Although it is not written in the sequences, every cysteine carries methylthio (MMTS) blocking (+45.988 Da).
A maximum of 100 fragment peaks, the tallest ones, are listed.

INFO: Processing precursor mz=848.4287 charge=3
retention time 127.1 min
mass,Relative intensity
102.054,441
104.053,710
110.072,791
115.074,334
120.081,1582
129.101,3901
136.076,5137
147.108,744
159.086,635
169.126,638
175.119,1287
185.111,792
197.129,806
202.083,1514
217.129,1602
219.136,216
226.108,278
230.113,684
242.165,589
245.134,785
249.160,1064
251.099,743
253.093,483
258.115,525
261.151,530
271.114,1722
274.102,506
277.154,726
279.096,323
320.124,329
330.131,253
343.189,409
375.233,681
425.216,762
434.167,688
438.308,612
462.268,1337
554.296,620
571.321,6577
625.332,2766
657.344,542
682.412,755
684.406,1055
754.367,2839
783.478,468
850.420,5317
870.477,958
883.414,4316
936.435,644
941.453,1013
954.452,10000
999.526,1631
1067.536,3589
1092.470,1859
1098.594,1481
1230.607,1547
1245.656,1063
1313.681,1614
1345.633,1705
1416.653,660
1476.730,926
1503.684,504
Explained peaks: 175.119 -> y(1) +R | 375.233 -> y(3) +SL | 462.268 -> y(4) +S | 625.332 -> y(5) +Y | 754.367 -> y(6) +E | 883.414 -> y(7) +E | 954.452 -> y(8) +A | 1067.536 -> y(9) +I | 1230.607 -> y(10) +Y | 1345.633 -> y(11) +D | 1416.653 -> y(12) +A | 1503.684 -> y(13) +S | 245.134 -> b(2) +MI | 783.478 -> b(7) | 1313.681 -> b(12) | 657.344 -> b(12) 2+ | 1476.730 -> b(13) +Y | 936.435 -> y(8)-H2O | 197.129 -> int PV | 230.113 -> int TQ | 249.160 -> int YI-CO | 274.102 -> int SAD | 277.154 -> int YI | 279.096 -> int DY | 330.131 -> int AEE | 438.308 -> int IKPV | 102.054 -> imm. E | 104.053 -> imm. M | 136.076 -> imm. Y
Top hit: MIKPVLTQESADYIAEEYSSLR, 0.99
Chemical formula: C112H179N27O38S; Explained intensity: 53%; Bond coverage: 14 of 21; Source protein: DNA replication licensing factor MCM3 (MCM3, Q5ZMN2); Protein's organism: Gallus gallus
Apparently also in the isolation window: NSSYFVEWIPNNVK (2+), giving 202.083 -> b(2) | 571.321 -> y(5) | 684.406 -> y(6) | 870.477 -> y(7) | 999.526 -> y(8) | 1098.594 -> y(9) | 1245.656 -> y(10)

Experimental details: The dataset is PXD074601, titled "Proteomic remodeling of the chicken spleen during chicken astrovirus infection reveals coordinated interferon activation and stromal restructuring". Sampled organism(s): Gallus gallus. Sample conditions: strain: specific-pathogen-free White Leghorn; material: spleen; time: 4 days post-infection. The sample was digested using trypsin. Run on Q Exactive.